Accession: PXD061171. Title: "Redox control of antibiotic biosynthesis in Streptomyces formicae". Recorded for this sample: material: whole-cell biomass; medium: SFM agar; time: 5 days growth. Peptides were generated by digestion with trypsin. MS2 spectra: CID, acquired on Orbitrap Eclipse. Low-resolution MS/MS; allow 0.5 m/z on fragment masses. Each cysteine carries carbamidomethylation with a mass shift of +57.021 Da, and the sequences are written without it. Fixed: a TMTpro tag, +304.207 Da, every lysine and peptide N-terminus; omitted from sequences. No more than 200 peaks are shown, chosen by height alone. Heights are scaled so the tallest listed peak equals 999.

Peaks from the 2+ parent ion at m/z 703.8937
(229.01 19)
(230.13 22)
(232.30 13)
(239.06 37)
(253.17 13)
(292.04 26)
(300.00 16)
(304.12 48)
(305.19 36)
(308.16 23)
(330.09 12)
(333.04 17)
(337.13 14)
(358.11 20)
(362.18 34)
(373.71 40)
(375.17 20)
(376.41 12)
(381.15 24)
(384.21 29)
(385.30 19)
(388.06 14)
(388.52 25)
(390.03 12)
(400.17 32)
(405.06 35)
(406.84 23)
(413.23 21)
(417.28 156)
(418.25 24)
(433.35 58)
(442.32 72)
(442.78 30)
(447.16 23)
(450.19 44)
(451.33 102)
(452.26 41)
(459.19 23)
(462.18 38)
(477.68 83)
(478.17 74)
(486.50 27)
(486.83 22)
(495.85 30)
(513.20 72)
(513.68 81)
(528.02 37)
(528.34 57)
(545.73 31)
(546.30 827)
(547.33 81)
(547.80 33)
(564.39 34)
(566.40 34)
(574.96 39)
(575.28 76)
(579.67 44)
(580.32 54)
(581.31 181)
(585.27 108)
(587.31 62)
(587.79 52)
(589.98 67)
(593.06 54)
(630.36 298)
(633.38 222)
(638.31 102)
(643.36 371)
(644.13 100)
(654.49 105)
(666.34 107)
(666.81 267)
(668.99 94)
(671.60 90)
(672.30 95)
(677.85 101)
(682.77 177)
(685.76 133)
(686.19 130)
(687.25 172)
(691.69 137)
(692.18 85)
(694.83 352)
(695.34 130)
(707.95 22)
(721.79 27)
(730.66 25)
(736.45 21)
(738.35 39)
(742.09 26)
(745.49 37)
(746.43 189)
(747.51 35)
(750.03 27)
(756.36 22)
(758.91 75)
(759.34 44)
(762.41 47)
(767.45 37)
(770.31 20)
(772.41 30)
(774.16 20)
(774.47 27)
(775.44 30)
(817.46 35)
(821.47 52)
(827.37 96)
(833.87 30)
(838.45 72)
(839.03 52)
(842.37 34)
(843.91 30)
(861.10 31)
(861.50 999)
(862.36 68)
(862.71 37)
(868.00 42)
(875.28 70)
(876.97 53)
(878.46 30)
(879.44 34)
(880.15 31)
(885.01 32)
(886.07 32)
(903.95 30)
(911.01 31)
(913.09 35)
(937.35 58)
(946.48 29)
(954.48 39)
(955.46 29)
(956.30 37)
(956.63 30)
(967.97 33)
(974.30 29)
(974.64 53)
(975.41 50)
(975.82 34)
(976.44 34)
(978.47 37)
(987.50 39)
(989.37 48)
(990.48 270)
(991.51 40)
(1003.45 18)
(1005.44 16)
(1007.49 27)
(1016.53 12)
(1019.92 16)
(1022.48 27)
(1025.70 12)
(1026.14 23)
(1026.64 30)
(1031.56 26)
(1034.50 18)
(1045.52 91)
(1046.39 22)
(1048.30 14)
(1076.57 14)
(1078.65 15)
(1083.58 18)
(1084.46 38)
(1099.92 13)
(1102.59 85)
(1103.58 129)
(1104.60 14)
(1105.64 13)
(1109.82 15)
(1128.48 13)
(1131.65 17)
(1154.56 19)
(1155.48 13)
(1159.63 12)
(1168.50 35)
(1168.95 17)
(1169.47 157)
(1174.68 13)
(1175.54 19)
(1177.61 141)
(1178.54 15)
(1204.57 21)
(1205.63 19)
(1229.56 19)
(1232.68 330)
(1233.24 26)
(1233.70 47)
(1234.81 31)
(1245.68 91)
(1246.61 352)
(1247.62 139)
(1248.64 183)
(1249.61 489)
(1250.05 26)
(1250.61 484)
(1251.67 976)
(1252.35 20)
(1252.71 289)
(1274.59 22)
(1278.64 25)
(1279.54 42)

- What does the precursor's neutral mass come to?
  Evaluating 2 × (m/z − 1.00728) gives 1405.773 Da.

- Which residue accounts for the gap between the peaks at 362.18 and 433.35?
  Observed 71.17, residue mass 71.04, matched to alanine (A).

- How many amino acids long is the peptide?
  Length: 10 residues.

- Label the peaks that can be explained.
  304.12 y2 +ER
417.28 y3 +L
546.30 y4 +E
774.47 y6 +ID
1045.52 y9 +ASL
362.18 b1 +G
433.35 b2 +A
633.38 b4 +SL
746.43 b5 +I
861.50 b6 +D
990.48 b7 +E
1103.58 b8 +L
1232.68 b9 +E
400.17 y3-NH3
756.36 y6-H2O
694.83 p-H2O++
418.25 y3 isotope
547.33 y4 isotope
747.51 b5 isotope
862.36 b6 isotope
991.51 b7 isotope
1046.39 y9 isotope
1104.60 b8 isotope

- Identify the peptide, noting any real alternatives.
    GASLIDELER (99%)

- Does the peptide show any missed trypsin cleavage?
  Count: 0.

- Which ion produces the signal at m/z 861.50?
  The peak at m/z 861.50 is the ion b6, which here means the first 6 residues (GASLID), charge 1+.